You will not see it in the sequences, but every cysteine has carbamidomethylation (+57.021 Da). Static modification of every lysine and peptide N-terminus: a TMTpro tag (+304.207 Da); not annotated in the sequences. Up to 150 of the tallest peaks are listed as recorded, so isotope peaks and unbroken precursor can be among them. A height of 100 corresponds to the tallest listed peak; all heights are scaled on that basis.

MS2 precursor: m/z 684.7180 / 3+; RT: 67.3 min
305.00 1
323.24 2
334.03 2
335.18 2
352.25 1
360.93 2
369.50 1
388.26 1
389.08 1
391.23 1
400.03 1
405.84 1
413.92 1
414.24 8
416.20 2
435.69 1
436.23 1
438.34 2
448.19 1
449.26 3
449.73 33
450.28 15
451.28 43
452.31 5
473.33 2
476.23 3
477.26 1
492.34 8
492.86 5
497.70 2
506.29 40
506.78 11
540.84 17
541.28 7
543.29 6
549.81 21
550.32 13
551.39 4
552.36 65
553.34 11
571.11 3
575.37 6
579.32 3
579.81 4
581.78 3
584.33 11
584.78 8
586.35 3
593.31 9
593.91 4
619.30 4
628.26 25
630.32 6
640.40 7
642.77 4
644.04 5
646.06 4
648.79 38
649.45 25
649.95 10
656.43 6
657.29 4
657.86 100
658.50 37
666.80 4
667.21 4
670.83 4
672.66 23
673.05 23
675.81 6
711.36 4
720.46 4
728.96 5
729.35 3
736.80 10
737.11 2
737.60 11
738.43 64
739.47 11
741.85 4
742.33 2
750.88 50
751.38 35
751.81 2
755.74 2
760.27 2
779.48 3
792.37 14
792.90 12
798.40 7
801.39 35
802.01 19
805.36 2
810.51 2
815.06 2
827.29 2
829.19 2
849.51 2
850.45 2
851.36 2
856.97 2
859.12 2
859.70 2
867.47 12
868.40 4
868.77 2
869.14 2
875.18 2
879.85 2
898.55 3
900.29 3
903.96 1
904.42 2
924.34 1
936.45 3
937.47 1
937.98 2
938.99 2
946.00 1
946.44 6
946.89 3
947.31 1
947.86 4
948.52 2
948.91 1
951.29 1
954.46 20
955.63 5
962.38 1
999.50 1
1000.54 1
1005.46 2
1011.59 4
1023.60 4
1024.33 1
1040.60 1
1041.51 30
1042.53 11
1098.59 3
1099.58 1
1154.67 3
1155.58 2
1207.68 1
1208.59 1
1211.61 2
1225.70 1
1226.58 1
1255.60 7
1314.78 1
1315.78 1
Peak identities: 451.28 is y1 +K, 552.36 is y2 +T, 738.43 is y3 +W, 867.47 is y4 +E, 954.46 is y5 +S, 1041.51 is y6 +S, 1154.67 is y7 +L, 543.29 is b2 +TH, 656.43 is b3 +L, 898.55 is b6 +GNA, 449.73 is b6++, 1011.59 is b7 +L, 506.29 is b7++, 1098.59 is b8 +S, 593.31 is b9++ +S, 657.86 is b10++ +E, 750.88 is b11++ +W, 801.39 is b12++ +T, 720.46 is y3-H2O, 850.45 is y4-NH3, 936.45 is y5-H2O, 540.84 is b8-H2O++, 584.33 is b9-H2O++, 648.79 is b10-H2O++, 792.37 is b12-H2O++, 549.81 is b8++ or y12+++, 452.31 is y1 isotope, 553.34 is y2 isotope, 739.47 is y3 isotope, 868.40 is y4 isotope, 937.47 is y5-H2O isotope, 955.63 is y5 isotope, 1042.53 is y6 isotope, 1099.58 is b8 isotope, 1155.58 is y7 isotope
Top candidate: THLGNALSSEWTK [99%]
Modifications: only the fixed ones
Monoisotopic mass: 2051.1297 Da
Intensity explained: 55%
Bond coverage: 9 of 12
Order not fixed by the main ion series: T1-H2, G4-A6

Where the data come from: Organism: Streptomyces formicae. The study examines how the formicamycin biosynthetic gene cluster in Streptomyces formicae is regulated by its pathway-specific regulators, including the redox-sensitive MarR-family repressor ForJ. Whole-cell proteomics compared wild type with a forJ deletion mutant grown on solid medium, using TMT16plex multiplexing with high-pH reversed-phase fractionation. Protein digestion was performed with trypsin. Spectra from Orbitrap Eclipse, fragmentation method CID. The fragment scans are low resolution (about ±0.5 m/z).